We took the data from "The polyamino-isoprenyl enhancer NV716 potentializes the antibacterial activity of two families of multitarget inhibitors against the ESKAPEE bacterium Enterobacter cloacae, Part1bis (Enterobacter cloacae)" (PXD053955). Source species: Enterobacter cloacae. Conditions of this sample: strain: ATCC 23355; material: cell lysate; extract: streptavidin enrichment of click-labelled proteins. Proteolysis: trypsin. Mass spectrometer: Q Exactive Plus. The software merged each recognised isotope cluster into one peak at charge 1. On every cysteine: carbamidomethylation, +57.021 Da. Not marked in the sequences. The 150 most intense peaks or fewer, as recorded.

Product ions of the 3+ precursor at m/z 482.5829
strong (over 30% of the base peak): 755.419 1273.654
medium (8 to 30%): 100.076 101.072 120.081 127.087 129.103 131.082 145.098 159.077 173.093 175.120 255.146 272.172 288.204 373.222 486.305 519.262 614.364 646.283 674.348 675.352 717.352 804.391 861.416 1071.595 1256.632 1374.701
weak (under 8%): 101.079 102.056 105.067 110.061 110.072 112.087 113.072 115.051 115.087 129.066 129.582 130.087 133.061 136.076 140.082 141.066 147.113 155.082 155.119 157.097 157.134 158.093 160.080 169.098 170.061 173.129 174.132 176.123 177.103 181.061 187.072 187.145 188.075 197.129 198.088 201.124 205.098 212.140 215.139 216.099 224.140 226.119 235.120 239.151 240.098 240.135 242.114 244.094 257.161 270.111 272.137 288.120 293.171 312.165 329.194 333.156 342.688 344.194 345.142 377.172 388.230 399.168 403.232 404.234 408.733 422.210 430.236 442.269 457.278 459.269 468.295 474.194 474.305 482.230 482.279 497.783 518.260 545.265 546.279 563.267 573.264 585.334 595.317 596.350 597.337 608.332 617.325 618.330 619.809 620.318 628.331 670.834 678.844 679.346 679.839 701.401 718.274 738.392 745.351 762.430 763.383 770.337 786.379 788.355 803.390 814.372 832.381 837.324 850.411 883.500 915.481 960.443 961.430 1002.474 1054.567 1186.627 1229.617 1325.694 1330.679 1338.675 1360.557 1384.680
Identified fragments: y1 +R at 175.120; y2 +P at 272.172; y3 +T at 373.222; y4 +L at 486.305; y5 +Q at 614.364; y6 +S at 701.401; y9 +RDV at 1071.595; y10 +D at 1186.627; y11 +S at 1273.654; y12 +T at 1374.701; b2 +AT at 173.093; b6 at 646.283; b7 +V at 745.351; b8 +S at 832.381; b9 +Q at 960.443; y1-NH3 at 158.093; y2-NH3 at 255.146; y4-H2O at 468.295; y5-H2O at 596.350; y5-NH3 at 597.337; y6-NH3^2 at 342.688; y9-NH3 at 1054.567; y11-NH3 at 1256.632; y11-H2O^2 at 628.331; y12-H2O^2 at 678.844; y12-NH3^2 at 679.346; b2-H2O at 155.082; b3-H2O at 242.114; b8-H2O at 814.372; a2 at 145.098; a7 at 717.352; a8 at 804.391; internal LT-CO at 187.145; internal LT-H2O at 197.129; internal SQ-H2O at 198.088; internal LT at 215.139; internal SQ at 216.099; internal DR at 272.137; internal SDRD at 474.194; Q immonium at 101.072; R-NH3 immonium at 112.087; y1 13C at 176.123
Possible identities:
* ATSDRDVSQLTPR, 0.99
Mods: none
Stretches of unproven order: R5-D6